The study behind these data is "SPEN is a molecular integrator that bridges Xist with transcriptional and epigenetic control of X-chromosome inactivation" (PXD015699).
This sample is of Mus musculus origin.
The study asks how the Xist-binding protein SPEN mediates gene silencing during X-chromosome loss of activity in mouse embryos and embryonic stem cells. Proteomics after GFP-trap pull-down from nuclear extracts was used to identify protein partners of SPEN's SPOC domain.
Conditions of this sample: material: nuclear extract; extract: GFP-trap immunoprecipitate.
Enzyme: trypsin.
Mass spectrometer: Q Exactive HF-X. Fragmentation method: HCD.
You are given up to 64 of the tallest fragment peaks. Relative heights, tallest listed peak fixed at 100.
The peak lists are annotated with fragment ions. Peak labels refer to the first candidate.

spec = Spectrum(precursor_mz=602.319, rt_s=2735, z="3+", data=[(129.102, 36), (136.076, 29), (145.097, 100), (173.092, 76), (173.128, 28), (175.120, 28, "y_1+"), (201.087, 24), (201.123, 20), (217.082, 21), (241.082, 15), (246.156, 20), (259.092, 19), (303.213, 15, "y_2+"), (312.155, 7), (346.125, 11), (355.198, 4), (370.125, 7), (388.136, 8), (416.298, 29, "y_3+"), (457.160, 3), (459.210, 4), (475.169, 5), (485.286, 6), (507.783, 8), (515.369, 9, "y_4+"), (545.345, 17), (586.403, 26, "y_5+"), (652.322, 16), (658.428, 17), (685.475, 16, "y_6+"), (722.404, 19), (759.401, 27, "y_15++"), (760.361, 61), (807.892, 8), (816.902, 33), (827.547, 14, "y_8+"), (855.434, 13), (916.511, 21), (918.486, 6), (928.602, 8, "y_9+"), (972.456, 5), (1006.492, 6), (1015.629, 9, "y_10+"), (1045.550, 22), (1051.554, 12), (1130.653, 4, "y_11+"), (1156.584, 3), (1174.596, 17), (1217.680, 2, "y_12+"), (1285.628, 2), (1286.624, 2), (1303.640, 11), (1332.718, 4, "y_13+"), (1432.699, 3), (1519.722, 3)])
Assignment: SSLGQDSDSTAAVAVLKR
Estimated probability: 0.99
PTMs: none | Elemental formula: C74H129N23O29 | Monoisotopic mass: 1803.9327 Da | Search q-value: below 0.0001 | Species: Mus musculus | Precursor neutral mass: 1803.935 Da | Order not fixed by the main ion series: S1-L3, G4-Q5
Likely also present: TALSEEEEEELELRK, 3+, precursor 602.30. Ions: b_2+ 173.09, y_4+ 545.35, y_5+ 658.43, y_7+ 916.51, y_8+ 1045.55, y_9+ 1174.60, y_10+ 1303.64, y_12+ 1519.72